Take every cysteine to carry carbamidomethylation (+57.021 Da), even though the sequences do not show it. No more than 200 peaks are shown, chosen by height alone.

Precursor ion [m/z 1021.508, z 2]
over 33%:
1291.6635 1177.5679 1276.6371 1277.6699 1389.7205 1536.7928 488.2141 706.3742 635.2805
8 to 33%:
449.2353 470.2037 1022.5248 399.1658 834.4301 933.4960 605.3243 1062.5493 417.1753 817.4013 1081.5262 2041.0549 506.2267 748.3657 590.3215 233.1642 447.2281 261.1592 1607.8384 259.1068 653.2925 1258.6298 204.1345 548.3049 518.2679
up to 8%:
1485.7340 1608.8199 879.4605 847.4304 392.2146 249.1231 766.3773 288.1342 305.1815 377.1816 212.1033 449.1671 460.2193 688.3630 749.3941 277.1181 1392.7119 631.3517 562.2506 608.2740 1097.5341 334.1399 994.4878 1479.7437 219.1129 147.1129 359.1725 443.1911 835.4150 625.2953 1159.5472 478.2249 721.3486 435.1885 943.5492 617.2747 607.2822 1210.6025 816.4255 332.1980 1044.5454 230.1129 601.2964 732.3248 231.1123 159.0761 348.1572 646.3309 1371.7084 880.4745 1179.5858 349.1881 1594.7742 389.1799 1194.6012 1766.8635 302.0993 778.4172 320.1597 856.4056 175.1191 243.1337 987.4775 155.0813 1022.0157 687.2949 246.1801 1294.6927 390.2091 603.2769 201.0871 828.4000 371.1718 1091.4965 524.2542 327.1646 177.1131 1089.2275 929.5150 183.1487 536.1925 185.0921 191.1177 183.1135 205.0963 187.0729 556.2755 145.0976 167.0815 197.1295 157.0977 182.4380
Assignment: EFGTAFIVDEVQTGVGSTGK
Estimated confidence: 99%
Calculated mass: 2041.0004 Da
Bond coverage: 18 of 19
Protein: (S)-3-amino-2-methylpropionate transaminase (NEMVEDRAFT_v1g227385, A7SPT6)
Location: 273-292
Organism: Nematostella vectensis
Precursor neutral mass: 2041.001 Da
What each peak is: 147.1129: y1; 157.0977: internal GV; 159.0761: internal GT; 191.1177: internal AF-CO; 204.1345: y2; 205.0963: internal FG; 212.1033: internal QT-H2O; 219.1129: internal AF; 230.1129: internal QT; 233.1642: internal FI-CO; 249.1231: a2; 259.1068: b2-H2O; 261.1592: internal FI; 277.1181: b2; 305.1815: y3; 320.1597: internal TAF; 332.1980: internal AFI; 334.1399: b3; 377.1816: internal FGTA; 392.2146: y4; 417.1753: b4-H2O; 435.1885: b4; 449.2353: y5; 488.2141: b5-H2O; 506.2267: b5; 548.3049: y6; 605.3243: y7; 625.2953: a6; 635.2805: b6-H2O; 653.2925: b6; 688.3630: y8-H2O; 706.3742: y8; 748.3657: b7-H2O; 766.3773: b7; 816.4255: y9-H2O; 817.4013: y9-NH3; 834.4301: y9; 847.4304: b8-H2O; 933.4960: y10; 1062.5493: y11; 1091.4965: b10-H2O; 1177.5679: y12; 1258.6298: y13-H2O; 1276.6371: y13; 1371.7084: y14-H2O; 1389.7205: y14; 1536.7928: y15; 1607.8384: y16

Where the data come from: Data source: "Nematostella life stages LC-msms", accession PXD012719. The sample comes from Nematostella vectensis. Protein digestion was performed with trypsin. The spectra were recorded on Q Exactive. Note that fragments of known charge are reported as if singly charged.